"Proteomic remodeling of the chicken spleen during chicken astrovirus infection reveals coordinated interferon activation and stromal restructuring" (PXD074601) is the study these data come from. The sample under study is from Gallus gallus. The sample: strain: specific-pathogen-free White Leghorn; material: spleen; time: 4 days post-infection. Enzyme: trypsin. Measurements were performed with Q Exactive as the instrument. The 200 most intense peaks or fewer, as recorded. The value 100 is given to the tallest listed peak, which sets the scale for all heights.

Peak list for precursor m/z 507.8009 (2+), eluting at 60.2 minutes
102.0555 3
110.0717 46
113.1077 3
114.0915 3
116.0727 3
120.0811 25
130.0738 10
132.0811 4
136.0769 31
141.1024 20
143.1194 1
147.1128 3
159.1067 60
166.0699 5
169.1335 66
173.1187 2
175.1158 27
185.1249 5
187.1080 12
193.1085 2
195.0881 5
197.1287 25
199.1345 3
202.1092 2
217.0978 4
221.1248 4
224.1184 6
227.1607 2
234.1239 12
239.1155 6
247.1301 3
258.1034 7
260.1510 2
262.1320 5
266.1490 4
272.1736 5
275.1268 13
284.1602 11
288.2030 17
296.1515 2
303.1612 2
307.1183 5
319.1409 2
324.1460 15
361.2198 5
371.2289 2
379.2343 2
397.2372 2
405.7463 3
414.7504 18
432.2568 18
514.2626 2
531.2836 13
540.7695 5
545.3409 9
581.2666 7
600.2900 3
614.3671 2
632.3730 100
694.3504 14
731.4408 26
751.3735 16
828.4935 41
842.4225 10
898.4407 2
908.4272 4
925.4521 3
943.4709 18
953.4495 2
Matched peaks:
187.1080  b2
266.1490  b3-H2O
284.1602  b3
361.2198  y3
371.2289  internal VSIA
405.7463  y8-H2O²⁺
414.7504  y8²⁺
432.2568  y4
545.3409  y5
614.3671  y6-H2O
632.3730  y6
731.4408  y7
828.4935  y8
Leading candidate: SVPVSIAVSR
Confidence: very high, 99%
Mods: none
Elemental formula: C44H79N13O14
Calculated monoisotopic mass: 1013.5869 Da
Intensity explained: 31%
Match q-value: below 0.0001
Protein match: Signal peptidase complex subunit 3 (SPCS3, P28687)
Protein positions: 36-45
Observed mass: 1013.587 Da
Order taken from the database: S1-V2, V8-R10